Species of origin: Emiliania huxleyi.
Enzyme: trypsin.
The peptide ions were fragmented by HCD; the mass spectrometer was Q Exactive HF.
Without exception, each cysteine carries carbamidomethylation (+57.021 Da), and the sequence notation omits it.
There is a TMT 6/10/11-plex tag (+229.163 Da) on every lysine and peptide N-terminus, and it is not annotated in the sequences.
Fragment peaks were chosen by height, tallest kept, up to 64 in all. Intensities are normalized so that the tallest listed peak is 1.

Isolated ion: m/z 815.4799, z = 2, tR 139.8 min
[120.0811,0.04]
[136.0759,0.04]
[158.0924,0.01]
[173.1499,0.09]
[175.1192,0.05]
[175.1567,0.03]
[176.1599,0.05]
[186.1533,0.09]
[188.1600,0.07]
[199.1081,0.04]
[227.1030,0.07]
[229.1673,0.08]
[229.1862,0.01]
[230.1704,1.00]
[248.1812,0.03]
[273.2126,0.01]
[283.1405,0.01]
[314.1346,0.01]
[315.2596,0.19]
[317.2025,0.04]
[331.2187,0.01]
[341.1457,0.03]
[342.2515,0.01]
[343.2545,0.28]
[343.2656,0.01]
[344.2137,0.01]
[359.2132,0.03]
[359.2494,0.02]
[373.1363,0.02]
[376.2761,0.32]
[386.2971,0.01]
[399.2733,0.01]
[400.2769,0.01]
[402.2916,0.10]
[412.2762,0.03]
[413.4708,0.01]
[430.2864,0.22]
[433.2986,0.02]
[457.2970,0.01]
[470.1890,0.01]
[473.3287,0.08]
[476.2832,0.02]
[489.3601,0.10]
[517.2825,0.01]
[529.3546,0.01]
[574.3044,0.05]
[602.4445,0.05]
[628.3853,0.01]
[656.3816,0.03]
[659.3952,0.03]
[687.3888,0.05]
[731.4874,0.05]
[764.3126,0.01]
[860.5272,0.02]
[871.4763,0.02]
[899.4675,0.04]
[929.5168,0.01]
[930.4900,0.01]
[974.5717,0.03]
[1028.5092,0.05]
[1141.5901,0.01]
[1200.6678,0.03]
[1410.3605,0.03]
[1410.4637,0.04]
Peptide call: LSPENEELLK
Match confidence: very high
PTMs: only the fixed ones
Explained intensity: 67%
Bond coverage: 8 of 9
Protein: ATP synthase subunit alpha, chloroplastic (atpA, Q4G397)
Protein positions: 482-491
Observed mass: 1628.945 Da
Stretches of unproven order: P3-E4
Marked peaks:
- 230.1704: tag ion
- 314.1346: internal SPE
- 315.2596: a1
- 341.1457: internal PEN
- 343.2545: b1
- 359.2494: y1-NH3
- 373.1363: internal ENE
- 376.2761: y1
- 402.2916: a2
- 412.2762: b2-H2O
- 430.2864: b2
- 470.1890: internal PENE
- 489.3601: y2
- 602.4445: y3
- 628.3853: a4
- 656.3816: b4
- 731.4874: y4
- 860.5272: y5
- 871.4763: a6
- 899.4675: b6
- 974.5717: y6
- 1028.5092: b7
- 1141.5901: b8
- 1200.6678: y8